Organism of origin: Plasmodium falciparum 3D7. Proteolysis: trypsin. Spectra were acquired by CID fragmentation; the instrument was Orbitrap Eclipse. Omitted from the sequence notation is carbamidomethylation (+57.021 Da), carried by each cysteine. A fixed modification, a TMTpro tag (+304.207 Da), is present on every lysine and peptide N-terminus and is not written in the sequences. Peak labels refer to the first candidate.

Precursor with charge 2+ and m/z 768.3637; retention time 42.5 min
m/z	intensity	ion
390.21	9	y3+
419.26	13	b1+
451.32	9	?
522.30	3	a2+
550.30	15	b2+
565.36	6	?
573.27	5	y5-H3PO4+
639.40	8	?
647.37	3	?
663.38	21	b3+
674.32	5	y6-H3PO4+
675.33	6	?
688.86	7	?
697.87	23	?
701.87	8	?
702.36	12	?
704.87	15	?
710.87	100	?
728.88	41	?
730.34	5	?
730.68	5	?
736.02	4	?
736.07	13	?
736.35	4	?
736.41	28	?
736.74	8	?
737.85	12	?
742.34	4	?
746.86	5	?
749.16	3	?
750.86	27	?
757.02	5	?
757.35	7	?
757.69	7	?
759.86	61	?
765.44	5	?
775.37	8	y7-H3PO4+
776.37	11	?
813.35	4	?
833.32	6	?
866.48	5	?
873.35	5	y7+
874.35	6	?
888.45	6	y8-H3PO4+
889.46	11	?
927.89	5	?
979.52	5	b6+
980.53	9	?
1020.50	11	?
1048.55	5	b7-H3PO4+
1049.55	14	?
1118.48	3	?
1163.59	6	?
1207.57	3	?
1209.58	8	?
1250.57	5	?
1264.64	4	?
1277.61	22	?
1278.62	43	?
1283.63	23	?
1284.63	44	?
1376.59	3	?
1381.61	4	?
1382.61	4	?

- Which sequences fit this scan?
  - NMITTNS[+79.9663]NTR (prob. 0.95)